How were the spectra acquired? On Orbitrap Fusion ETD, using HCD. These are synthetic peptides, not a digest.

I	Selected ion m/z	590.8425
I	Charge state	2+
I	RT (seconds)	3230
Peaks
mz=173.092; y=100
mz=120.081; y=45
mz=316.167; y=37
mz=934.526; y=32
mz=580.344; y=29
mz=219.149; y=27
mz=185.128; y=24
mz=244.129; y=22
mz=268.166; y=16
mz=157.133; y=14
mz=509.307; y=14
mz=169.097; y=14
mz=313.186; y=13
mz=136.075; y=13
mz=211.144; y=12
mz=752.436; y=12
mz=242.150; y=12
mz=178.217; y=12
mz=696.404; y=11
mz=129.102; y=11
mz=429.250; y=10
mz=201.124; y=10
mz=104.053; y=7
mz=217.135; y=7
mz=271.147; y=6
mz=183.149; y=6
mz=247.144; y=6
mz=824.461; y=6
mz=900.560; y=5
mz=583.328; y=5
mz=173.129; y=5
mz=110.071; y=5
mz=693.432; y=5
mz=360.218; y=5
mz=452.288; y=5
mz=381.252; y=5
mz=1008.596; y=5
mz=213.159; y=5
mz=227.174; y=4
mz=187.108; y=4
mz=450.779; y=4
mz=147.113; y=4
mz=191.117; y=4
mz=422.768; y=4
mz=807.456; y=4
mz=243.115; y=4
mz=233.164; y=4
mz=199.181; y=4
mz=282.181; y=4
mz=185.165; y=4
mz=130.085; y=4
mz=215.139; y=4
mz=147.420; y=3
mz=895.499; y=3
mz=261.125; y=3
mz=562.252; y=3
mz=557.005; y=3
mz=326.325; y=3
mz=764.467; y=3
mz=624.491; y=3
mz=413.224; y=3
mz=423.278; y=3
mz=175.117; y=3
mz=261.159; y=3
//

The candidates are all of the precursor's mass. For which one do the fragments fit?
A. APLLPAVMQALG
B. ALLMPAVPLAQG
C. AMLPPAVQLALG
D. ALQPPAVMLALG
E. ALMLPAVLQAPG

E, sequence ALMLPAVLQAPG.

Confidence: 0.98
Ion assignments: 173.09 = y2 | 316.17 = b3 | 580.34 = int. PAVLQA | 185.13 = b2 | 244.13 = y3 | 268.17 = int. PAV | 157.13 = a2 | 509.31 = int. PAVLQ | 313.19 = int. LQA | 752.44 = y8 | 696.40 = b7 | 429.25 = b4 | 104.05 = M immonium | 381.25 = int. LPAV | 1008.60 = b10 | 282.18 = int. LPA | 413.22 = int. MLPA